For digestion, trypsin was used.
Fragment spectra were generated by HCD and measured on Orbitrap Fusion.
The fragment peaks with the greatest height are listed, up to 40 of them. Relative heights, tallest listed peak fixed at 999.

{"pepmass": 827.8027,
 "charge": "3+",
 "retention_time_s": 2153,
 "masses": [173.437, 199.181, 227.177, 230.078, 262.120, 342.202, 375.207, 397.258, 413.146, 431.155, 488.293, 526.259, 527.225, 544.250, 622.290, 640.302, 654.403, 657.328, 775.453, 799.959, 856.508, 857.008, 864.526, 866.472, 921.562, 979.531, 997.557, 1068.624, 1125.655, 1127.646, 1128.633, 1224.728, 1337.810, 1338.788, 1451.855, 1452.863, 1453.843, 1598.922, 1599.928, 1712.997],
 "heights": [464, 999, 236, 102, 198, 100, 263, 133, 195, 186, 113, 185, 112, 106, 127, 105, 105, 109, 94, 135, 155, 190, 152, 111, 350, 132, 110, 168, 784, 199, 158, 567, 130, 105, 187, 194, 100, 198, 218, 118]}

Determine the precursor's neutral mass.
First m/z − 1.00728, then × 3: 2480.386 Da.

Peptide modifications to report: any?
No modification to report.

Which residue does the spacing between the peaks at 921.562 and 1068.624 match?
It works out to 147.062, which fits phenylalanine (F) (residue mass 147.068).

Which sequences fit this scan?
LIDNNSIIFNIVGFGPLKEHLK (near certain)

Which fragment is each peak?
199.181 is a2, 227.177 is b2, 230.078 is internal DN, 262.120 is internal FN, 342.202 is b3, 375.207 is internal IFN, 397.258 is y3, 431.155 is internal DNNS, 488.293 is internal IIFN, 640.302 is b6-NH3, 654.403 is y5, 657.328 is b6, 799.959 is y14++, 856.508 is y15++, 857.008 is y15++ 13C, 864.526 is y7, 866.472 is b8-NH3, 921.562 is y8, 1068.624 is y9, 1125.655 is y10, 1224.728 is y11, 1337.810 is y12, 1451.855 is y13, 1452.863 is y13 13C, 1598.922 is y14, 1599.928 is y14 13C

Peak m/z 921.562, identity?
The ion at m/z 921.562 is y8, corresponding to the last 8 residues (GPLKEHLK), charge 1+.

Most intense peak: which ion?
At m/z 199.181: a2, corresponding to the first 2 residues (LI), charge 1+, minus CO.

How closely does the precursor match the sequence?
Calc. m/z 827.8003, error +2.9 ppm.